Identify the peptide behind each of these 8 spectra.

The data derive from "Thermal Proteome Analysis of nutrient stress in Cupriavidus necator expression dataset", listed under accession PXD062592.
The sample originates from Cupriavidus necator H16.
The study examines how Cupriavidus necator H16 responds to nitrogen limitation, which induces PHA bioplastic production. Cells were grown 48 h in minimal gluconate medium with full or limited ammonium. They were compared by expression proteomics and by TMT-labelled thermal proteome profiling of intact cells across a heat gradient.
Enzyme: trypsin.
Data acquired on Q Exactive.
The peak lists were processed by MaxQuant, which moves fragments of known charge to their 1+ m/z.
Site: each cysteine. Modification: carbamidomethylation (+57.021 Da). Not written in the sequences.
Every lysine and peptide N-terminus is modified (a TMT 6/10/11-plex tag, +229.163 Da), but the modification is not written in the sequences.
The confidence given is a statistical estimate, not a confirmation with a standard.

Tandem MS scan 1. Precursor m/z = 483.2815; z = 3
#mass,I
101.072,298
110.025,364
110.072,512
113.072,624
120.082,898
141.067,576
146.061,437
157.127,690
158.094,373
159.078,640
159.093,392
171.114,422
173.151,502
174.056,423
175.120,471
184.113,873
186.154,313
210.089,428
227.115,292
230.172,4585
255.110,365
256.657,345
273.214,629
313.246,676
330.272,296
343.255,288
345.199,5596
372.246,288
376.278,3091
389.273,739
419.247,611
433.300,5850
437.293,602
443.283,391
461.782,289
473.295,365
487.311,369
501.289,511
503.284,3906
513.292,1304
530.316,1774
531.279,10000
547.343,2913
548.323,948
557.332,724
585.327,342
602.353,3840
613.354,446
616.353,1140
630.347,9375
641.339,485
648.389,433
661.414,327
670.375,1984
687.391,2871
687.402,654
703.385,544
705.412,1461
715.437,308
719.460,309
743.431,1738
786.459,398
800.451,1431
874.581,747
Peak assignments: 376.278 (y1); 433.300 (y2); 547.343 (y3); 648.389 (y4); 705.412 (y5); 345.199 (b1); 531.279 (b2); 630.347 (b3); 743.431 (b4); 800.451 (b5); 530.316 (y3-NH3); 687.402 (y5-H2O); 503.284 (a2); 602.353 (a3); 715.437 (a4); 141.067 (int. GT-H2O); 159.078 (int. GT); 171.114 (int. LG); 159.093 (immonium W); 230.172 (tag ion)
What it could be: {"DWVLGTNGK": "99%"}

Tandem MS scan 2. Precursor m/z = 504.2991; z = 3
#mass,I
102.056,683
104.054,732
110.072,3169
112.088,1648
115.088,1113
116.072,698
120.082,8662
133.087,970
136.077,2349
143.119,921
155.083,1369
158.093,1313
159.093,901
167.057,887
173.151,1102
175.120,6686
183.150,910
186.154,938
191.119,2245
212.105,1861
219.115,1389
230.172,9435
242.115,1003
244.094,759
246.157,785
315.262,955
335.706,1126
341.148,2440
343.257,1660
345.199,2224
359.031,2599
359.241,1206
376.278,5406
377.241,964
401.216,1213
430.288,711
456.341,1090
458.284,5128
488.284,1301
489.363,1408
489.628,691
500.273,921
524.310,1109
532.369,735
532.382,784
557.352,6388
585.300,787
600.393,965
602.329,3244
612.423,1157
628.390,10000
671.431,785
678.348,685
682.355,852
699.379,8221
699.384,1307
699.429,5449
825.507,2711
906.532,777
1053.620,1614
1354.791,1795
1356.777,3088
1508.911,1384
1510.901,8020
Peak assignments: 175.120 (y1); 246.157 (y2); 359.241 (y3); 488.284 (y4); 602.329 (y5); 699.379 (y6); 1053.620 (y10); 345.199 (b1); 458.284 (b2); 557.352 (b3); 628.390 (b4); 699.429 (b5); 158.093 (y1-NH3); 585.300 (y5-NH3); 682.355 (y6-NH3); 430.288 (a2); 600.393 (a4); 671.431 (a5); 341.148 (int. PNE); 102.056 (immonium E); 112.088 (immonium R-NH3); 230.172 (tag ion)
What it could be: {"DLVAAIPNEIAR": "99%"}

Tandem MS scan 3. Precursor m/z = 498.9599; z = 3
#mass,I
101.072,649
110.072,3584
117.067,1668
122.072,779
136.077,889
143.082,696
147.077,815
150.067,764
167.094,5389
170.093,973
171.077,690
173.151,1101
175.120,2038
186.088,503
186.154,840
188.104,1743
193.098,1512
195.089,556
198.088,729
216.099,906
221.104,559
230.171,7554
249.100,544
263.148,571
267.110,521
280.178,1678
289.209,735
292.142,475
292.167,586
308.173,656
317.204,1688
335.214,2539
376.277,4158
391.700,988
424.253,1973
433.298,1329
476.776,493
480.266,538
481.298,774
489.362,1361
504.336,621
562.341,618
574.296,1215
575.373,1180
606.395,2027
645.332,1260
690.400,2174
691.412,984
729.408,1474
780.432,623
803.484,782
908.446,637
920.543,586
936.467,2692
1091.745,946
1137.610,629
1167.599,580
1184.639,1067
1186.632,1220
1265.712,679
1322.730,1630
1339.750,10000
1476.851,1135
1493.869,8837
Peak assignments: 376.277 (y1); 433.298 (y2); 908.446 (y7); 230.171 (tag ion)
What it could be: {"KGGSCNGK": "90%"}

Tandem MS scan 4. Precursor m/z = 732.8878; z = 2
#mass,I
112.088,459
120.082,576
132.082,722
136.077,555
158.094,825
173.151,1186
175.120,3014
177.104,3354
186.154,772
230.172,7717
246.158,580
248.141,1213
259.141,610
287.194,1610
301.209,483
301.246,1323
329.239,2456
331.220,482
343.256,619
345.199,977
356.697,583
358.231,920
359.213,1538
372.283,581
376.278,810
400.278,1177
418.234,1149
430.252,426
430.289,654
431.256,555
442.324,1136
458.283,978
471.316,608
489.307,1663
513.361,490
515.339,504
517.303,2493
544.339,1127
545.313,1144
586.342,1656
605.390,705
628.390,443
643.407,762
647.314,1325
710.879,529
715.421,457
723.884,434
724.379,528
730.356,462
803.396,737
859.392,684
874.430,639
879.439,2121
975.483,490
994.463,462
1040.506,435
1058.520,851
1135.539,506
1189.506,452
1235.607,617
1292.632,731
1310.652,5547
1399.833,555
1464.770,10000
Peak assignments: 175.120 (y1); 879.439 (y8); 994.463 (y9); 287.194 (b1); 358.231 (b2); 471.316 (b3); 586.342 (b4); 803.396 (b6); 874.430 (b7); 975.483 (b8); 158.094 (y1-NH3); 259.141 (y2-NH3); 1058.520 (b9-H2O); 723.884 (p-H2O²⁺); 724.379 (p-NH3²⁺); 1464.770 (p); 112.088 (immonium R-NH3); 230.172 (tag ion)
What it could be: {"GALDCGATTITR": "99%"}

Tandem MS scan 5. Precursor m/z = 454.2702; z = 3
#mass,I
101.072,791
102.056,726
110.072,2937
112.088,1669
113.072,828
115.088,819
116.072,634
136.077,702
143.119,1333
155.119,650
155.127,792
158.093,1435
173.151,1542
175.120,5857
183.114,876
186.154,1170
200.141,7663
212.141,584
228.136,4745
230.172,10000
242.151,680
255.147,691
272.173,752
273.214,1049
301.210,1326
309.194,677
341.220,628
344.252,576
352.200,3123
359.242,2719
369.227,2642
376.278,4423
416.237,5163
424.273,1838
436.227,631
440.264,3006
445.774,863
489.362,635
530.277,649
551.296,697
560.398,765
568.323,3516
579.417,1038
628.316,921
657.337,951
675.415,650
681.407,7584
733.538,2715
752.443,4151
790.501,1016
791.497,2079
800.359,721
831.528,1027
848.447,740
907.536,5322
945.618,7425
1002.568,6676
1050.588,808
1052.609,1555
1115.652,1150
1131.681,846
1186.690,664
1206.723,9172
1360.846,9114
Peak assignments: 175.120 (y1); 359.242 (y3); 831.528 (y5); 301.210 (b1); 530.277 (b3); 1002.568 (b5); 1115.652 (b6); 1186.690 (b7); 158.093 (y1-NH3); 273.214 (a1); 112.088 (immonium R-NH3); 230.172 (tag ion)
What it could be: {"ANDKDIAR": "95%"}

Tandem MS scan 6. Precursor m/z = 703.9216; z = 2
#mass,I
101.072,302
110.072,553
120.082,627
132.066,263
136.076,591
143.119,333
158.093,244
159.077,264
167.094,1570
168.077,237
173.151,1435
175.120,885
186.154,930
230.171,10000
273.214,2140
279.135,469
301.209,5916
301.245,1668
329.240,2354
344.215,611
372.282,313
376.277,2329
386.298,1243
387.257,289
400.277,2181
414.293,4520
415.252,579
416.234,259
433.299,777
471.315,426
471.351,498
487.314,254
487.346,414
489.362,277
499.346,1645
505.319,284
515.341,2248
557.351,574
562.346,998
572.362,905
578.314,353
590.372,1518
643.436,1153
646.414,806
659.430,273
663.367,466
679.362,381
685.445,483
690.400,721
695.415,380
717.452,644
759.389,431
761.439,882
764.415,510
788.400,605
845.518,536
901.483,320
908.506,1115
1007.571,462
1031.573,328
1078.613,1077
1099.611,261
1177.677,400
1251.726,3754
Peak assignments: 376.277 (y1); 505.319 (y2); 562.346 (y3); 690.400 (y4); 761.439 (y5); 908.506 (y6); 1007.571 (y7); 1078.613 (y8); 329.240 (b1); 400.277 (b2); 499.346 (b3); 646.414 (b4); 717.452 (b5); 845.518 (b6); 1031.573 (b8); 487.314 (y2-H2O); 301.245 (a1); 372.282 (a2); 471.351 (a3); 695.415 (p-NH3²⁺); 101.072 (immonium Q); 120.082 (immonium F); 230.171 (tag ion)
What it could be: {"VAVFAQGEK": "99%"}

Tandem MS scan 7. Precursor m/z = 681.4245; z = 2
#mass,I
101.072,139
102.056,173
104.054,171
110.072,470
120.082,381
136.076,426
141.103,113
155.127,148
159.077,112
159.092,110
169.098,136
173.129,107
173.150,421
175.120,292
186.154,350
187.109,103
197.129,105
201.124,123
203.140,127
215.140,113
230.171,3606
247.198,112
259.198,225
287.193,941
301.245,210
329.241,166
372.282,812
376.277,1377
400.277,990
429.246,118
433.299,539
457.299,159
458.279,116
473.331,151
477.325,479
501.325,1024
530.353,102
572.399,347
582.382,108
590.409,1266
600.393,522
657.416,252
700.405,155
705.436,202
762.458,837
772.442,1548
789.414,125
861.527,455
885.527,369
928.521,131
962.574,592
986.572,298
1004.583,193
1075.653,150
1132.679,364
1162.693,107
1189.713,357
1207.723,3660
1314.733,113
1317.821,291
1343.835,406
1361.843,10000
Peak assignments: 376.277 (y1); 477.325 (y2); 590.409 (y3); 705.436 (y4); 762.458 (y5); 861.527 (y6); 962.574 (y7); 1075.653 (y8); 287.193 (b1); 400.277 (b2); 501.325 (b3); 600.393 (b4); 657.416 (b5); 772.442 (b6); 885.527 (b7); 986.572 (b8); 572.399 (y3-H2O); 582.382 (b4-H2O); 259.198 (a1); 372.282 (a2); 473.331 (a3); 1361.843 (p); 230.171 (tag ion)
What it could be: {"GITVGDLTK": "99%"}

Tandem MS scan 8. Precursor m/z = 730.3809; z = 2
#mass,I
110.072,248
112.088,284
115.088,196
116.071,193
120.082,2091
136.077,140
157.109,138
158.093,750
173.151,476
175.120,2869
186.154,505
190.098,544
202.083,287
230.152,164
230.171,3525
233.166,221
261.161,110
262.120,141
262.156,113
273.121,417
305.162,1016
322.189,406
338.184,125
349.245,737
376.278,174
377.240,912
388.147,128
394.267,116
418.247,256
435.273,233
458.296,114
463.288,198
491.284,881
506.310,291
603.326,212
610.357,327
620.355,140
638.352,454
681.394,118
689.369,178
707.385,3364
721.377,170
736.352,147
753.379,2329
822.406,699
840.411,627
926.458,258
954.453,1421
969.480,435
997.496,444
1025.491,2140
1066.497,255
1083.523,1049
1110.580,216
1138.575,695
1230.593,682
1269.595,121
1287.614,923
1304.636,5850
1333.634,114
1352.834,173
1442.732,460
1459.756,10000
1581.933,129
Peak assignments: 175.120 (y1); 322.189 (y2); 435.273 (y3); 506.310 (y4); 620.355 (y5); 707.385 (y6); 822.406 (y7); 969.480 (y8); 1083.523 (y9); 377.240 (b1); 491.284 (b2); 638.352 (b3); 753.379 (b4); 840.411 (b5); 954.453 (b6); 1025.491 (b7); 1138.575 (b8); 157.109 (y1-H2O); 158.093 (y1-NH3); 305.162 (y2-NH3); 418.247 (y3-NH3); 603.326 (y5-NH3); 689.369 (y6-H2O); 1066.497 (y9-NH3); 736.352 (b4-NH3); 349.245 (a1); 463.288 (a2); 610.357 (a3); 926.458 (a6); 997.496 (a7); 1110.580 (a8); 721.377 (p-H2O²⁺); 1459.756 (p); 202.083 (int. SN); 233.166 (int. LF-CO); 261.161 (int. LF); 262.120 (int. NF); 273.121 (int. SNA); 388.147 (int. DSNA); 112.088 (immonium R-NH3); 120.082 (immonium F); 230.171 (tag ion)
What it could be: {"FNFDSNALFR": "99%"}